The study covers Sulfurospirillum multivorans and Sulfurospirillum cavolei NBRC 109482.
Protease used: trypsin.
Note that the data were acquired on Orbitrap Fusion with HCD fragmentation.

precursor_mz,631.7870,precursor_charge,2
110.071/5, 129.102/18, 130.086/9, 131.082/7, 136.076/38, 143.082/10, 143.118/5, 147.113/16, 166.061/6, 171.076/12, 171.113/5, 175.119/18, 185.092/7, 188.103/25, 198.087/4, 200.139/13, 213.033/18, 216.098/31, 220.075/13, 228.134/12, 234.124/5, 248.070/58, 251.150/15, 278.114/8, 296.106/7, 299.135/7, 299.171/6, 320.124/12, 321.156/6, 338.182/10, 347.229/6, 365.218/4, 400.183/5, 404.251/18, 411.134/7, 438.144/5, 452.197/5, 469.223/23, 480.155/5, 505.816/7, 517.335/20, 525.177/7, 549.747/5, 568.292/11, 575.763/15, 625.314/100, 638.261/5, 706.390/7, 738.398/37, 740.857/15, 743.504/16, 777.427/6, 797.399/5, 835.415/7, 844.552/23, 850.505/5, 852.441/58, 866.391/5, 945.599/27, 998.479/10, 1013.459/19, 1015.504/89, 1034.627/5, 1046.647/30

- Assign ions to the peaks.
  625.314: y5, 1015.504: y8, 248.070: b2, 852.441: y7, 136.076: imm. Y, 738.398: y6, 469.223: y3, 175.119: y1, 220.075: a2, 200.139: int(NL-CO), 228.134: int(NL), 568.292: y4, 338.182: y2, 998.479: y8-NH3, 278.114: int(YN), 835.415: y7-NH3, 411.134: b3, 525.177: b4, 321.156: y2-NH3, 638.261: b5, 438.144: int(C[Carbamidomethyl]YN), 171.113: int(LG), 143.118: int(LG-CO), 452.197: y3-NH3

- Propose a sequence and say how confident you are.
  {"SC[Carbamidomethyl]YNLGVMYR": "99%"}